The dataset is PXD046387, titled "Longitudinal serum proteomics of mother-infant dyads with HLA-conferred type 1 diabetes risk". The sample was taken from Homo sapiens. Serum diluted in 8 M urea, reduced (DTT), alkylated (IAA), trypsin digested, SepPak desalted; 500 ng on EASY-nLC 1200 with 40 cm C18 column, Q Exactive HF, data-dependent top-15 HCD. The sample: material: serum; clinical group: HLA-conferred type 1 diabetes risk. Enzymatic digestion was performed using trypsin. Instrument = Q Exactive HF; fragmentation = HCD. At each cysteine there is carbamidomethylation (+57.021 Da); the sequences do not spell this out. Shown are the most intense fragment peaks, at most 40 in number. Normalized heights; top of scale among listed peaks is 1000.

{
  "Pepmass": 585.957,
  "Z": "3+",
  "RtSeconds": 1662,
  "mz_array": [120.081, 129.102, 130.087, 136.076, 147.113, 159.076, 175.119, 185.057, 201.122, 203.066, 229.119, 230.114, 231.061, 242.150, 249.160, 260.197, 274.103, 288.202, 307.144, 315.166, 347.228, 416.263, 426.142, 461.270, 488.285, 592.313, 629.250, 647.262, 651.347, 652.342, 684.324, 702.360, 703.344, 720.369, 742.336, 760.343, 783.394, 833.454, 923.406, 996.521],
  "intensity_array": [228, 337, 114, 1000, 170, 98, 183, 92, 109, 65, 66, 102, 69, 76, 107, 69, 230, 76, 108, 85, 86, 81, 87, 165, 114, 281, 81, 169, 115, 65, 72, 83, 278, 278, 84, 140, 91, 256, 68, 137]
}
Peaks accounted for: 147.113 (y1), 260.197 (y2), 347.228 (y3), 461.270 (y4), 592.313 (y5), 720.369 (y6), 833.454 (y7), 996.521 (y8), 231.061 (b2), 647.262 (b6), 760.343 (b7), 923.406 (b8), 129.102 (y1-H2O), 130.087 (y1-NH3), 702.360 (y6-H2O), 703.344 (y6-NH3), 629.250 (b6-H2O), 742.336 (b7-H2O), 203.066 (a2), 201.122 (int(SL)), 242.150 (int(LQ)), 315.166 (int(NSL)), 136.076 (imm. Y)
ID: DDSKNSLYLQMNSLK
Probability: 0.99
Alternatives: none
Modifications: none
Calculated mass: 1754.8509 Da
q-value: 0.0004
Protein's organism: Homo sapiens
Residues the ladder does not order: S3-S6